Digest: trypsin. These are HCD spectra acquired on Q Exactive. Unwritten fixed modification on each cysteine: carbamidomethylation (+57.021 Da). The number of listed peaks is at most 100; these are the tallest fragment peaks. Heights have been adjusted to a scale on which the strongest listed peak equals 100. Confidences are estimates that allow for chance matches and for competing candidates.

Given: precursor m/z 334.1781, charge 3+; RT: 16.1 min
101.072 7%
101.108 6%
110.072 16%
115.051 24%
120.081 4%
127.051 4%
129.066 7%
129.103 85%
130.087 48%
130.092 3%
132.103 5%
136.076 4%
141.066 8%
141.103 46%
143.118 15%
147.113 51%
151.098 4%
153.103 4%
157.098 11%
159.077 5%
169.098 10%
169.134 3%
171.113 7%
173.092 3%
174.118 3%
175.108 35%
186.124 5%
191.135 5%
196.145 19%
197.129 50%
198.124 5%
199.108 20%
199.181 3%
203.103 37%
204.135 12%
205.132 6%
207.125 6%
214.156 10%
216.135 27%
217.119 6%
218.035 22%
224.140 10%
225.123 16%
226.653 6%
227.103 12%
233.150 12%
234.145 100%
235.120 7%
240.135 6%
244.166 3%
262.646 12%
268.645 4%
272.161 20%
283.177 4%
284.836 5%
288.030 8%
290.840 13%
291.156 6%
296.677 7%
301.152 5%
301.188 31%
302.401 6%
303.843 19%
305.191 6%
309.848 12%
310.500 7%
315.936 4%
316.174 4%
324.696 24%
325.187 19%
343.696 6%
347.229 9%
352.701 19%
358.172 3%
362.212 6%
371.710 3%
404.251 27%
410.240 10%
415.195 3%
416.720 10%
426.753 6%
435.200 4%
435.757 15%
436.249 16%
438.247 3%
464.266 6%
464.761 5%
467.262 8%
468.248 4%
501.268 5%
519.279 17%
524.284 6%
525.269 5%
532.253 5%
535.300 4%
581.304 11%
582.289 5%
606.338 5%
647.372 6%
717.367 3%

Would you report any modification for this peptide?
No, none to report.

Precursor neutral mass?
999.512 Da, where the mass equals 3 times (m/z − 1.00728).

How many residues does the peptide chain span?
Residues: 10.

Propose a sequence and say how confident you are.
1. APPEAPHPGK [confident]

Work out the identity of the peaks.
y1-H2O at 129.103, y1 at 147.113, y1-NH3 at 130.087, a2 at 141.103, y3 at 301.188, imm. H at 110.072, y2 at 204.135, b2 at 169.098, y8^2 at 416.720, y9^3 at 310.500, imm. K at 101.108, y6 at 606.338, y2-H2O at 186.124, y5 at 535.300, y3^2 at 151.098, y3-H2O at 283.177, y4 at 438.247, y7-H2O at 717.367